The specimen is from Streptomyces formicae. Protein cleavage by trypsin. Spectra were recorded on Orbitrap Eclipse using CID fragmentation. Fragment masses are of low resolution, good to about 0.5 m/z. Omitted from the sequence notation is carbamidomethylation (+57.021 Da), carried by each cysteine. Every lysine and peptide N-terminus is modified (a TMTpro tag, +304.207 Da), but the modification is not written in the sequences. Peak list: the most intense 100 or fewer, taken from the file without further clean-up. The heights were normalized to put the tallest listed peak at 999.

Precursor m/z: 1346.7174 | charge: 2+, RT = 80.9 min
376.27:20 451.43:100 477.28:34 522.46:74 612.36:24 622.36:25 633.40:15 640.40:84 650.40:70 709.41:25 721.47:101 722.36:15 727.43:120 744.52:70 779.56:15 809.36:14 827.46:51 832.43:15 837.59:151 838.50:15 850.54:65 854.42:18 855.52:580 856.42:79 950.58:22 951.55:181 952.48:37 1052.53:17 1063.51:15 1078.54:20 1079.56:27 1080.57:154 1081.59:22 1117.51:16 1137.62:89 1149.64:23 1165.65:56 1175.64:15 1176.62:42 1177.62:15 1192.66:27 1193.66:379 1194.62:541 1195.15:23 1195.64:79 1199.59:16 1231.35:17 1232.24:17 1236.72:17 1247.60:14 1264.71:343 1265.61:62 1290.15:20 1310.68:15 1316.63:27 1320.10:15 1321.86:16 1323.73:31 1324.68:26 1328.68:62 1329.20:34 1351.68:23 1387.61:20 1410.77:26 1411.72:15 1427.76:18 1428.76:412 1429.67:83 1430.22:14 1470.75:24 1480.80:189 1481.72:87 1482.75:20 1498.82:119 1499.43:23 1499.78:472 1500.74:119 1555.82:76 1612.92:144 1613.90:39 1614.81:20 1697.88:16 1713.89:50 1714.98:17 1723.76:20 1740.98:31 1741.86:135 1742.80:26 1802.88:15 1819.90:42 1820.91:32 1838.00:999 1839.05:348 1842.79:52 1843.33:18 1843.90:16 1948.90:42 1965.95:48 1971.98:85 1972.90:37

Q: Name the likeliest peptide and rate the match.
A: ATYSQPQIASFGWTEAQAK, probability 99%

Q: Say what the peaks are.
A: b1 at 376.27, y1 at 451.43, b2 at 477.28, y2 at 522.46, a3 at 612.36, b3-18 at 622.36, b3 at 640.40, y3 at 650.40, b4-18 at 709.41, y4 at 721.47, y4 M+1 at 722.36, b4 at 727.43, a5 at 827.46, b5-18 at 837.59, y5 at 850.54, b5 at 855.52, b5 M+1 at 856.42, y6 at 951.55, b6 at 952.48, b7-17 at 1063.51, b7 at 1080.57, b7 M+1 at 1081.59, y7 at 1137.62, a8 at 1165.65, b8-18 at 1175.64, b8 at 1193.66, y8 at 1194.62, b9 at 1264.71, b9 M+1 at 1265.61, b10 at 1351.68, y10-18 at 1410.77, y10 at 1428.76, y10 M+1 at 1429.67, a11 at 1470.75, b11-18 at 1480.80, b11-18 M+1 at 1481.72, b11 at 1498.82, y11 at 1499.78, y11 M+1 at 1500.74, b12 at 1555.82, y12 at 1612.92, y12 M+1 at 1613.90, a13 at 1713.89, y13 at 1740.98, b13 at 1741.86, b13 M+1 at 1742.80, y14-18 at 1819.90, y14 at 1838.00, y14 M+1 at 1839.05, y15 at 1965.95, b15 at 1971.98, b15 M+1 at 1972.90

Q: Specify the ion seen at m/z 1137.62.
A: Peak m/z 1137.62 -> y7: the last 7 residues (WTEAQAK), charge 1+.

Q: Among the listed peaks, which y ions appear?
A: y1, y2, y3, y4, y5, y6, y7, y8, y10, y11, y12, y13, y14 and y15.